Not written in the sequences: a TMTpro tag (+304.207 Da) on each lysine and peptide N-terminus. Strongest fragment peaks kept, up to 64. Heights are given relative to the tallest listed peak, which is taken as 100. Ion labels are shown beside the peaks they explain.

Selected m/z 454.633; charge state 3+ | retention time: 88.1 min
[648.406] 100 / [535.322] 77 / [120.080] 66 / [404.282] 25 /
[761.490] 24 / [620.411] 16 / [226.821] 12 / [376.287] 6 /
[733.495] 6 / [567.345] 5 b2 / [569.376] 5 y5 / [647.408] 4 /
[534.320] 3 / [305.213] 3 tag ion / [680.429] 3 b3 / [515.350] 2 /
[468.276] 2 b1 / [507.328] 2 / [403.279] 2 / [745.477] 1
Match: YVILPLALR
Assignment confidence: 90%
Close rivals: none
Formula: C60[13C]7H113N13[15N]2O14
Explained intensity: 5%
Backbone bonds with an ion: 4 of 8
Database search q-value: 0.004
Observed mass: 1360.877 Da
Residues whose order the peaks leave open: P5-R9

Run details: Enzyme: trypsin. Acquisition was done on Orbitrap Fusion Lumos.